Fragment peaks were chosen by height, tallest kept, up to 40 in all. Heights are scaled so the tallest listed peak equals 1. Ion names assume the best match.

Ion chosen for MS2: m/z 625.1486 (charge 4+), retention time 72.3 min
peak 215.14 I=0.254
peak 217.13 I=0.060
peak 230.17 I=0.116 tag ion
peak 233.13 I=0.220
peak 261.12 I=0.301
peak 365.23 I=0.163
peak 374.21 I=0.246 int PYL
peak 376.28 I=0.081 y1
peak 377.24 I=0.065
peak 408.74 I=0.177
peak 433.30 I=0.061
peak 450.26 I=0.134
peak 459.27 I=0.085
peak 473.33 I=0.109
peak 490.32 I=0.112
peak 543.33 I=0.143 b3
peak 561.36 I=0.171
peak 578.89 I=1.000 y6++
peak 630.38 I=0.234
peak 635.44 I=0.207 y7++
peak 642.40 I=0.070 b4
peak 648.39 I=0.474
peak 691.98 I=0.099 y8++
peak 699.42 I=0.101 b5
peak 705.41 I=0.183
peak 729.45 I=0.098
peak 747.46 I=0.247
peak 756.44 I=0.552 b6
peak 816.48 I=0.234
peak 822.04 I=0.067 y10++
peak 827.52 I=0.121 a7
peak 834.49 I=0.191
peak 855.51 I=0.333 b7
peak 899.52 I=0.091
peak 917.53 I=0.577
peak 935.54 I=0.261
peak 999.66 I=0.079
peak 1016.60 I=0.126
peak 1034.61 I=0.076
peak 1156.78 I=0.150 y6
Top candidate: [+229.1629]-IAEVGGVPYLLPLVNK[+229.1629]K[+229.1629] - 99%
Chemical formula: C110[13C]12H204N23[15N]3O28 | Mass error: +0.0 ppm | Explained intensity: 41% | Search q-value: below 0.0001 | Stretches of unproven order: I1-E3, P8-Y9, P12-K16

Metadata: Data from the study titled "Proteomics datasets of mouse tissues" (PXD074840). The sample is from Mus musculus. The sample: strain: C57BL/6N; sex: male and female mixed in TMT set. Digested with trypsin. MS2 spectra: HCD, acquired on Orbitrap Exploris 240.